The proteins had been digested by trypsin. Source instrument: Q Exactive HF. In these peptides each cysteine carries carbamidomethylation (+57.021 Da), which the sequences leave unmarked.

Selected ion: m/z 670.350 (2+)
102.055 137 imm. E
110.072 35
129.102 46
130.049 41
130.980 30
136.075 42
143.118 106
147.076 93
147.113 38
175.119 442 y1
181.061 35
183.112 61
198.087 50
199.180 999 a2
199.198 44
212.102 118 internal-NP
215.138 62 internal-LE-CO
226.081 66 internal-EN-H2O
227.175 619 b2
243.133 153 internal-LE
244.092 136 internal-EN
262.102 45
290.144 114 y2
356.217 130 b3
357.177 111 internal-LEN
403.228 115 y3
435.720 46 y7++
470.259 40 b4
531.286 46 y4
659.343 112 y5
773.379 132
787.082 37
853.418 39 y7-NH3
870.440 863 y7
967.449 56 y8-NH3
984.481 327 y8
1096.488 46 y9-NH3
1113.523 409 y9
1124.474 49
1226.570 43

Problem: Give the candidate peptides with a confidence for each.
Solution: ILENPNQQLDR (0.99)

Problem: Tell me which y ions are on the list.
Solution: y1, y2, y3, y4, y5, y7, y8 and y9.

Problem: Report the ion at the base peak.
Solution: The peak at m/z 199.180 is assigned to a2, which represents the first 2 residues (IL), charge 1+, minus CO.